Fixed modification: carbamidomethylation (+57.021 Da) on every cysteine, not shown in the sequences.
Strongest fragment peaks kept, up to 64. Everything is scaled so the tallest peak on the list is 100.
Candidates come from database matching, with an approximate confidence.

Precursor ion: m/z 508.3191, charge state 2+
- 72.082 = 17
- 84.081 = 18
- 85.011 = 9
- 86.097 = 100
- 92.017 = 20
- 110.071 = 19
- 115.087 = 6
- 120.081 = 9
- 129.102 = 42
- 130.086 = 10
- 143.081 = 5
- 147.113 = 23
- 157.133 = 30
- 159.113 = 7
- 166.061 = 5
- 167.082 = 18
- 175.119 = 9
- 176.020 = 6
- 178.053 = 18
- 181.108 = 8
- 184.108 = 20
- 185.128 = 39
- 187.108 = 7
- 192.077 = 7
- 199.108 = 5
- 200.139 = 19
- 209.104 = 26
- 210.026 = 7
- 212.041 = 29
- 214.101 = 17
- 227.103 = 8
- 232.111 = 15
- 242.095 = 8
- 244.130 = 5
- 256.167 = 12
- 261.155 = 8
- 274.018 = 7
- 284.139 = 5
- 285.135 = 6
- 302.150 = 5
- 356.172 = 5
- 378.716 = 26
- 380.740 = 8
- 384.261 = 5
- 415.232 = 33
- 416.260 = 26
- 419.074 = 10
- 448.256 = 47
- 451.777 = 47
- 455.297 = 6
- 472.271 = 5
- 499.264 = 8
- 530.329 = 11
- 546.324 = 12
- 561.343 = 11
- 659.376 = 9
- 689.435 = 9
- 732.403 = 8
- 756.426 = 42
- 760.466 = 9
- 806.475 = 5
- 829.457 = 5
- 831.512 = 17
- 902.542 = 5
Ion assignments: 147.113 is y1 +K; 448.256 is y4 +PGF; 561.343 is y5 +I; 689.435 is y6 +K; 760.466 is y7 +A; 380.740 is y7^2; 831.512 is y8 +A; 416.260 is y8^2; 902.542 is y9 +A; 451.777 is y9^2; 185.128 is b2 +IA; 256.167 is b3 +A; 455.297 is b5 +AK; 129.102 is y1-H2O; 130.086 is y1-NH3; 157.133 is a2; 115.087 is AA-CO internal; 143.081 is AA internal; 200.139 is AK internal; 302.150 is PGF internal; 384.261 is AAKI internal; 415.232 is IPGF internal; 84.081 is immonium K-NH3; 86.097 is immonium L/I; 120.081 is immonium F
Match: IAAAKIPGFK
Certainty: 0.99
Molecular formula: C49H82N12O11
Explained intensity: 54%
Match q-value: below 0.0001
Source protein: DNA-binding protein HU-beta (hupB, P05384)
Protein positions: 71-80
Species: Pseudomonas aeruginosa
Measured neutral mass: 1014.624 Da
Order taken from the database: P7-F9

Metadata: Species: Pseudomonas aeruginosa PAO1. The sample: strain: PAO1; material: cell lysate; medium: iron-starvation medium. Protease for the digest: trypsin. Recorded on Q Exactive.